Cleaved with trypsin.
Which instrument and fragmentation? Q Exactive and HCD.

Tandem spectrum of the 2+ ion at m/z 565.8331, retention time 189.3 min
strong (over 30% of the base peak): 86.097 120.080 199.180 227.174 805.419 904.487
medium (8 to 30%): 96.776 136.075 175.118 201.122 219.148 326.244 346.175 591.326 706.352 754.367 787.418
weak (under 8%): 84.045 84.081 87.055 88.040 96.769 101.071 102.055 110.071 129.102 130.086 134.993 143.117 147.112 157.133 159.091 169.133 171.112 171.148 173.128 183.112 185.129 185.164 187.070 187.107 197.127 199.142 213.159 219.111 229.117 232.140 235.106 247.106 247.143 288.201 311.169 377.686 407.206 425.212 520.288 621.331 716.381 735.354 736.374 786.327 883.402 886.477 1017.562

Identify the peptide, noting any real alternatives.
LLVVDALTMR (high, 99%)

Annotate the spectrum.
86.097: imm L/I; 88.040: imm D; 157.133: internal-AL-CO; 171.148: internal-VV-CO; 175.118: y1+; 185.129: internal-AL; 185.164: internal-LV-CO; 187.070: internal-DA; 199.142: internal-VV; 199.180: a2+; 213.159: internal-LV; 227.174: b2+; 326.244: b3+; 346.175: internal-LTM; 407.206: y3+; 520.288: y4+; 591.326: y5+; 706.352: y6+; 805.419: y7+; 886.477: y8-H2O+; 904.487: y8+; 1017.562: y9+

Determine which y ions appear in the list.
y1, y3, y4, y5, y6, y7, y8 and y9.

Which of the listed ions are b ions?
b2 and b3.